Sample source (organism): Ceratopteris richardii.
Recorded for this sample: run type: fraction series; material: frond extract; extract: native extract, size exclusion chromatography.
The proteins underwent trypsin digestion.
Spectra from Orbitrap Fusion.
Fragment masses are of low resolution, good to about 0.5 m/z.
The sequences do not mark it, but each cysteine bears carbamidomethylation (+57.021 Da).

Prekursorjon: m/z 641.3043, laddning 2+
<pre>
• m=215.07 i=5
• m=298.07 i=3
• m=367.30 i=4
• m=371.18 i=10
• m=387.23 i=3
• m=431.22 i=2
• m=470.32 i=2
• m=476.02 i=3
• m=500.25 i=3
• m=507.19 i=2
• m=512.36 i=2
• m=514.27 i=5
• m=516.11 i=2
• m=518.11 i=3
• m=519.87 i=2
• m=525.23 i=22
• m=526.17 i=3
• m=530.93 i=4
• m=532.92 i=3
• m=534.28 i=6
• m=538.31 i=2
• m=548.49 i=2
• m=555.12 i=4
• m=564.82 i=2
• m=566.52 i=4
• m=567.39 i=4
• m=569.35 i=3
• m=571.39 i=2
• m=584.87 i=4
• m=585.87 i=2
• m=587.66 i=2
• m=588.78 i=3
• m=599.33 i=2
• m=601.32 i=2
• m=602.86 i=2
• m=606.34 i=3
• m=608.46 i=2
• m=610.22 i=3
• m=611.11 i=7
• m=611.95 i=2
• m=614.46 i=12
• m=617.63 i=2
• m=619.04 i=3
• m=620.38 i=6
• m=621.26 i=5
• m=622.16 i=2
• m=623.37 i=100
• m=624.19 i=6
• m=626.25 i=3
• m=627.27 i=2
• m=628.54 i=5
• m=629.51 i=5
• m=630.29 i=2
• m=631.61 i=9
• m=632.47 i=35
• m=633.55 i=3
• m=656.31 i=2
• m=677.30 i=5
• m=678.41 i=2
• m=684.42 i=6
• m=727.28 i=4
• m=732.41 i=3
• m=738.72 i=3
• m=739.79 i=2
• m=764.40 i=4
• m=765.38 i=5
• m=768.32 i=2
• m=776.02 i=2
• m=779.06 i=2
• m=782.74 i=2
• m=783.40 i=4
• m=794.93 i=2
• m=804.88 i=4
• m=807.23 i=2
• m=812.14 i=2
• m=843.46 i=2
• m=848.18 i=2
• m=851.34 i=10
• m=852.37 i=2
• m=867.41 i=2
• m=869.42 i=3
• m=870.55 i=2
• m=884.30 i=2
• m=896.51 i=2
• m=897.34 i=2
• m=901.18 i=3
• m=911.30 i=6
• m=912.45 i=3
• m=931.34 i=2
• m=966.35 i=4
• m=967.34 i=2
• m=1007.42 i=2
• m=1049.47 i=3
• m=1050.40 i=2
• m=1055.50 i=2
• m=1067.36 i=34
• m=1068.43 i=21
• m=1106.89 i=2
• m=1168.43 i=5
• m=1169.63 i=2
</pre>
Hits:
1) ITTDSSYFYGK (high)
Modified residues: none
Chemical formula: C59H84N12O20
Theoretical neutral mass: 1280.5925 Da
Explained intensity: 33%
Measured neutral mass: 1280.594 Da
Fragment matches: [(215.07, "b2"), (298.07, "b3-H2O"), (431.22, "b4"), (500.25, "b5-H2O"), (514.27, "y4"), (518.11, "b5"), (525.23, "y9-H2O^2+"), (632.47, "prec-H2O^2+"), (677.30, "y5"), (678.41, "y5 M+1"), (768.32, "b7"), (851.34, "y7"), (852.37, "y7 M+1"), (966.35, "y8"), (967.34, "y8 M+1"), (1049.47, "y9-H2O"), (1067.36, "y9"), (1068.43, "y9 M+1"), (1168.43, "y10"), (1169.63, "y10 M+1")]